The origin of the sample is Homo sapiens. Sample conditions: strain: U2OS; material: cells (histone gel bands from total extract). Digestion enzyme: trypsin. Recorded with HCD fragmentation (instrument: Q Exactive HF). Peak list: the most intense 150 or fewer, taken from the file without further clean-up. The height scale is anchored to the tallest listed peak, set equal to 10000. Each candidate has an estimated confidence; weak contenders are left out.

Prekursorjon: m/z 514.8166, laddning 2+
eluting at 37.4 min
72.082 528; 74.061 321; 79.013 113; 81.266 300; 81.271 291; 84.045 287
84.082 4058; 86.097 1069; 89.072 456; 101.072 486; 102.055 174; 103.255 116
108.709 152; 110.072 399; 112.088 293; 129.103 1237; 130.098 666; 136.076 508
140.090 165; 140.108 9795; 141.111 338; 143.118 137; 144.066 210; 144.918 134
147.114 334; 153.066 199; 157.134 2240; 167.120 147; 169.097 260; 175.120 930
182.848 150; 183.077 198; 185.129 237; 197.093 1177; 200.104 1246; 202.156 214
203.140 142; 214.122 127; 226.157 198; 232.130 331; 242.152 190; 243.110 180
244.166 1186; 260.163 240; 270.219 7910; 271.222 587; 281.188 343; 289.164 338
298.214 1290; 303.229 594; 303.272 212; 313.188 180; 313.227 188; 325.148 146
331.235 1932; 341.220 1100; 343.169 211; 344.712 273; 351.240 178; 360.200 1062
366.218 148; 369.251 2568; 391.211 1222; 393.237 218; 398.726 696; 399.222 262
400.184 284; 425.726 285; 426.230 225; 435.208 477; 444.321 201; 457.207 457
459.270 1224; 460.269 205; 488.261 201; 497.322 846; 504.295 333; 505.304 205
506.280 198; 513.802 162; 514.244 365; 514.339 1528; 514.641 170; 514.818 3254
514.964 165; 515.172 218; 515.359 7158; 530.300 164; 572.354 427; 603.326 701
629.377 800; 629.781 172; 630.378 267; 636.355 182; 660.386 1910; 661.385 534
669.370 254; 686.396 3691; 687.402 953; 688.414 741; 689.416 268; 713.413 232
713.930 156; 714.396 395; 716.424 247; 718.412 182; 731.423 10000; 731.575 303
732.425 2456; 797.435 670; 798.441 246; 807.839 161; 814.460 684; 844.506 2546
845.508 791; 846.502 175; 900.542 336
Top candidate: K[Propionyl]LAYRPPK
P(correct): 0.85
Alternative assignments: another sequence or form (0.15)
Chemical formula: C49H81N13O11; Calculated mass: 1027.6179 Da; Precursor error: +0.8 ppm; Explained intensity: 50%; Bond coverage: 7 of 7; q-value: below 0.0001; Taxon: Homo sapiens; Precursor neutral mass: 1027.619 Da; Residues whose order the peaks leave open: none
Ion assignments:
731.423 → y6
270.219 → a2
84.082 → imm. K-NH3
514.818 → parent++
369.251 → b3
844.506 → y7
732.425 → y6 isotope
157.134 → a1
660.386 → y5
298.214 → b2
129.103 → y1-H2O
391.211 → int AYR
244.166 → y2
341.220 → y3
86.097 → imm. L/I
497.322 → y4
845.508 → y7 isotope
688.414 → b5
271.222 → a2 isotope
661.385 → y5 isotope
136.076 → imm. Y
714.396 → y6-NH3
281.188 → b2-NH3
147.114 → y1
504.295 → int LAYR
112.088 → imm. R-NH3
344.712 → b5++
689.416 → b5 isotope
185.129 → int LA
393.237 → b6++
488.261 → int AYRP
226.157 → y2-H2O
351.240 → b3-H2O
366.218 → y6++